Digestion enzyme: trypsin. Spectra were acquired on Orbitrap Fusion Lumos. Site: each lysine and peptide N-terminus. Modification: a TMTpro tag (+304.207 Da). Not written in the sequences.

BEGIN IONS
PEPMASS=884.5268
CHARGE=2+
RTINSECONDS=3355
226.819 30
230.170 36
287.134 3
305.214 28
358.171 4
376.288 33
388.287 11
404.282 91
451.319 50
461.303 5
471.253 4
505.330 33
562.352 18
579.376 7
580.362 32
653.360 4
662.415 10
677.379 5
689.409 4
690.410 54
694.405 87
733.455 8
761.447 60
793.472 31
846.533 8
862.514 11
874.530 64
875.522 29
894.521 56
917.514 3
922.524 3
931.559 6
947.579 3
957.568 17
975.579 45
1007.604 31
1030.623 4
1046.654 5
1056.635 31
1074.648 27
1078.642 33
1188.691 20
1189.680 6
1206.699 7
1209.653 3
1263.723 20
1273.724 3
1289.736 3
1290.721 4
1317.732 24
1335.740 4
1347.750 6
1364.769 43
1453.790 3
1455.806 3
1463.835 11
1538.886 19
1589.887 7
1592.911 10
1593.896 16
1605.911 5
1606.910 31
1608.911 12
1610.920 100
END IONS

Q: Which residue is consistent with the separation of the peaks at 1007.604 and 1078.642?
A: Delta = 71.038; match: alanine (A) (residue mass 71.037).

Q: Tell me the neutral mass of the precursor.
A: 1767.039 Da, i.e. (m/z − 1.00728) × 2.

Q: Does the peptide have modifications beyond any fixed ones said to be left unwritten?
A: No, there is none to report.

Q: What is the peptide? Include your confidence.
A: VTGQALTVNEK 99%

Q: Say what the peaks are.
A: int TGQ = 287.134, tag ion = 305.214, int TGQA = 358.171, a1 = 376.288, b1 = 404.282, y1 = 451.319, b2 = 505.330, b3 = 562.352, y2 = 580.362, a4 = 662.415, y3-NH3 = 677.379, b4 = 690.410, y3 = 694.405, a5 = 733.455, b5 = 761.447, y4 = 793.472, a6 = 846.533, b6 = 874.530, precursor-H2O++ = 875.522, y5 = 894.521, a7 = 947.579, b7-H2O = 957.568, b7 = 975.579, y6 = 1007.604, a8 = 1046.654, b8-H2O = 1056.635, b8 = 1074.648, y7 = 1078.642, b9 = 1188.691, y8-NH3 = 1189.680, y8 = 1206.699, y9 = 1263.723, a10 = 1289.736, b10 = 1317.732, y10-NH3 = 1347.750, y10 = 1364.769

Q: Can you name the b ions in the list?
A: b1, b2, b3, b4, b5, b6, b7, b8, b9 and b10.

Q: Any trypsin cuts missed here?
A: It has none.

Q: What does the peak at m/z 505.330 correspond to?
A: Assignment for m/z 505.330: b2, i.e. the first 2 residues (VT), charge 1+.